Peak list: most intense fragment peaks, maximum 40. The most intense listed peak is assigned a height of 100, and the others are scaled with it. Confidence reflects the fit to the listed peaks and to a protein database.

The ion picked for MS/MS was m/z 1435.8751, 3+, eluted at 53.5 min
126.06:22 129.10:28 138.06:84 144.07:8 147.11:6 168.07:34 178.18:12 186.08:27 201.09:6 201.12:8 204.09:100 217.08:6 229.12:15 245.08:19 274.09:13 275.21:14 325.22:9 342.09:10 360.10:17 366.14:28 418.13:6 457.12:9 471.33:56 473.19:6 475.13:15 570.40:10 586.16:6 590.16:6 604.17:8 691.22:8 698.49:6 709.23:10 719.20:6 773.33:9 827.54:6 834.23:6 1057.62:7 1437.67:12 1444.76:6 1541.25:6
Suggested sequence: LDEDDEDDDEDDEDDEDDDDDDFDEEETEEKVPVKK [90%]
PTMs: none
Molecular formula: C170H245N39O92
Calculated mass: 4304.5692 Da
Species: Mus musculus
Fragment ions: 129.10 is y1-18; 147.11 is y1; 201.12 is a2; 229.12 is b2; 275.21 is y2; 325.22 is internal-KVP; 342.09 is internal-DED-18; 360.10 is internal-DED; 471.33 is y4; 473.19 is b4; 475.13 is internal-DEDD; 570.40 is y5; 698.49 is y6; 827.54 is y7; 1057.62 is y9; 1444.76 is y12

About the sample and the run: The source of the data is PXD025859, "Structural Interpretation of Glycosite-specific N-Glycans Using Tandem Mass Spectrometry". Experimental condition: organism: Mus musculus; material: brain; treatment: untreated; extract: MAX glycopeptide enrichment. Proteolysis was carried out with trypsin. Spectra from Orbitrap Fusion Lumos, fragmentation method HCD.